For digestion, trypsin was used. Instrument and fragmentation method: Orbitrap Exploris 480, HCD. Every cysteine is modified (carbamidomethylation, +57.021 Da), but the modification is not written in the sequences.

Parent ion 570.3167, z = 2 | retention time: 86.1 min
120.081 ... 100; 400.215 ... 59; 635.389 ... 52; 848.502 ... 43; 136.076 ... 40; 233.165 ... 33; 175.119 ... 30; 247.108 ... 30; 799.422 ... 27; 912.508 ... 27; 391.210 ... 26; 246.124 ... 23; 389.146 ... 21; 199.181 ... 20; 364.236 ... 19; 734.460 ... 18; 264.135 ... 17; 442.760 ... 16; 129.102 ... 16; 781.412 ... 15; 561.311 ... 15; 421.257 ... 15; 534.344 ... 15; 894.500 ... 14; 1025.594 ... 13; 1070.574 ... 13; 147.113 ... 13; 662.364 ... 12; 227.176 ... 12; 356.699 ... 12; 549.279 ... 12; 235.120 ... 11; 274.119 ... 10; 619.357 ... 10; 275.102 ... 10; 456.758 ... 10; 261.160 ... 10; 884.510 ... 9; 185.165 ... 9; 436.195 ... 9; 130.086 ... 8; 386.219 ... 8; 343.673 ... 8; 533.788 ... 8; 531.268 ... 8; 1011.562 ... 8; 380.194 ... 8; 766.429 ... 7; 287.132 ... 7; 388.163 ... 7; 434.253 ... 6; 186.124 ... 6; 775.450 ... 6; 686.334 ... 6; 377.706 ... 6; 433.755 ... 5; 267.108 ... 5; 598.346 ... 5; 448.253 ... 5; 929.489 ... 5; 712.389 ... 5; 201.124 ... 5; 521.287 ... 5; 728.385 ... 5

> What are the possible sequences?
* QYNVTIFVR (0.99)

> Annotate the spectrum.
175.119 (y1); 421.257 (y3); 534.344 (y4); 635.389 (y5); 734.460 (y6); 848.502 (y7); 1011.562 (y8); 274.119 (b2-H2O); 275.102 (b2-NH3); 388.163 (b3-H2O); 389.146 (b3-NH3); 264.135 (a2); 561.311 (parent-H2O++); 120.081 (imm(F)); 136.076 (imm(Y))

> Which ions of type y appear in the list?
y1, y3, y4, y5, y6, y7 and y8.

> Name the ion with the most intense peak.
The peak at m/z 120.081 is the ion imm(F), which here means the immonium ion of phenylalanine.

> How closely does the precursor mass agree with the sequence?
The calculated m/z comes out at 570.3140, for an error of +4.7 ppm.

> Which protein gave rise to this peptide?
ATP-citrate synthase (A0A8R2R5N8), residues 370 to 378.